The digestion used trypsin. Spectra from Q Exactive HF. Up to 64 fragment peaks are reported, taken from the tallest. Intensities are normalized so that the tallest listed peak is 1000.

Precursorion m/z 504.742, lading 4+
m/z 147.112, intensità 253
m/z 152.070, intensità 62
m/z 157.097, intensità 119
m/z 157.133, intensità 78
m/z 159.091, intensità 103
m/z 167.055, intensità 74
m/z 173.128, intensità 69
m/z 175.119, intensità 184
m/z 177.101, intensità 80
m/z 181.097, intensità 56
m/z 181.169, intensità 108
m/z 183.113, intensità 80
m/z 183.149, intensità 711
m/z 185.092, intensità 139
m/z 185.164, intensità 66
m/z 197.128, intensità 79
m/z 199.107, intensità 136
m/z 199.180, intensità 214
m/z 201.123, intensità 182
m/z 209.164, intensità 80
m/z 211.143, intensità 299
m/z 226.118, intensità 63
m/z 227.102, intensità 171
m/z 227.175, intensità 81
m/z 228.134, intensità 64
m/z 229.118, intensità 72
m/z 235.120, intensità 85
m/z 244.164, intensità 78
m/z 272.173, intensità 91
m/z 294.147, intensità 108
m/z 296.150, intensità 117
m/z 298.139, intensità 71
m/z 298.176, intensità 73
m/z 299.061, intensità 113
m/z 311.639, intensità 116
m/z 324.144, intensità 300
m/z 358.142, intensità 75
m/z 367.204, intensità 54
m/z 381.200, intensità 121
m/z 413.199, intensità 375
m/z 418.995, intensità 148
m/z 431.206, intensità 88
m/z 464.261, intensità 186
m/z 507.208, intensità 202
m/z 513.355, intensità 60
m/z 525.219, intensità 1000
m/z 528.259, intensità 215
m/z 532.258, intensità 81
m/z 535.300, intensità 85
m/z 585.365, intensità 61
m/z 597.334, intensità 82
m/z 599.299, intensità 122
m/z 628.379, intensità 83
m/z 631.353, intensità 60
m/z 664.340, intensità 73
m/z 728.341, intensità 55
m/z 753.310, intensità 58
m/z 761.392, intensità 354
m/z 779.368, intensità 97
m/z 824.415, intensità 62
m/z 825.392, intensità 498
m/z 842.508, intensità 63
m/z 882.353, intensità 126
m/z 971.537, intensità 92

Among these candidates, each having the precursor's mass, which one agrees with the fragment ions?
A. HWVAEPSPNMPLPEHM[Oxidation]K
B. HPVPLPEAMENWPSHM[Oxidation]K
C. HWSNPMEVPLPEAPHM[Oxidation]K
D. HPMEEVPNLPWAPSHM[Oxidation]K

C; HWSNPMEVPLPEAPHM[Oxidation]K.

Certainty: 0.99
Matched peaks:
ion	m/z
b4	525.22
y7	825.39
y7 2+	413.20
y7-CH4SO	761.39
b2	324.14
y1	147.11
y4	528.26
b4-H2O	507.21
y4-CH4SO	464.26
b7	882.35
y5	599.30
y7-CH4SO 2+	381.20
a2	296.15
b5 2+	311.64
y2	294.15
W immonium	159.09
y3	431.21
y5-CH4SO	535.30
int PME	358.14
y6-CH4SO	664.34
int PEA	298.14
b6	753.31
y6	728.34